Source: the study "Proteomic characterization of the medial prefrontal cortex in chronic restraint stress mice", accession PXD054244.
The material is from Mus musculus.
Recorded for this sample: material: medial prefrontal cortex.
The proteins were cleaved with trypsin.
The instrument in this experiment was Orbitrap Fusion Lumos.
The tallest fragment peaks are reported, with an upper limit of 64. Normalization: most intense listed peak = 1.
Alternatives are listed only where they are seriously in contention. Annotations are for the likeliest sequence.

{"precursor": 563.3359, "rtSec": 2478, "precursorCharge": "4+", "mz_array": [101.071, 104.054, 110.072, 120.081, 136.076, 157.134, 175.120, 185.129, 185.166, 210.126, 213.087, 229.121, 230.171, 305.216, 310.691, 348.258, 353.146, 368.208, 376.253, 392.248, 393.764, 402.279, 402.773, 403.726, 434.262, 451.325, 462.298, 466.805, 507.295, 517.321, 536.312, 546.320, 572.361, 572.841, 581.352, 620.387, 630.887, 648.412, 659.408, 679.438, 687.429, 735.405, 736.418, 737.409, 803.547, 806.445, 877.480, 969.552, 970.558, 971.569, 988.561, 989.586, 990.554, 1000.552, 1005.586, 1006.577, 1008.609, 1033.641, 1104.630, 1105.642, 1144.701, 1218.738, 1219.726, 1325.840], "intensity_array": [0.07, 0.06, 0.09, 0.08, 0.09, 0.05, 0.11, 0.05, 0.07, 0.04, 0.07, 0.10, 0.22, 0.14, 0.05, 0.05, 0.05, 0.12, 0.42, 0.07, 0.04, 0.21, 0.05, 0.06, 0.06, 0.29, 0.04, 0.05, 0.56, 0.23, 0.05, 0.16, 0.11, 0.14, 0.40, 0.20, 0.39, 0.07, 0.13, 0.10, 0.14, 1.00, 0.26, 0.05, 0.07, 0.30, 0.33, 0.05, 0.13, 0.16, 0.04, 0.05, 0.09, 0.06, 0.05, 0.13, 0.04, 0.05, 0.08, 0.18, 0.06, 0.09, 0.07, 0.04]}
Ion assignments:
| m/z | ion |
|---|---|
| 175.120 | y1+ |
| 803.547 | y4+ |
| 402.279 | y4++ |
| 466.805 | y5++ |
| 1033.641 | y6+ |
| 517.321 | y6++ |
| 581.352 | y7++ |
| 630.887 | y8++ |
| 687.429 | y9++ |
| 376.253 | b1+ |
| 507.295 | b2+ |
| 620.387 | b3+ |
| 735.405 | b4+ |
| 806.445 | b5+ |
| 877.480 | b6+ |
| 990.554 | b7+ |
| 393.764 | y4-NH3++ |
| 572.841 | y7-NH3++ |
| 348.258 | a1+ |
| 157.134 | AL-CO internal |
| 185.129 | AL internal |
| 229.121 | LD internal |
| 101.071 | Q immonium |
| 104.054 | M immonium |
| 305.216 | whole tag |
Proposed peptides:
1. (tmtpro)-AMLDAALVQTEPVK(tmtpro)R - 0.99
Formula: C87[13C]14H174N22[15N]4O28S
Calculated mass: 2249.3063 Da
Precursor mass error: +3.7 ppm
Matched intensity: 59%
Protein: Pleckstrin homology domain containing, family A member 5 (Plekha5, E9Q6H8)
Residues: 263-277
Residues the ladder does not order: P12-K14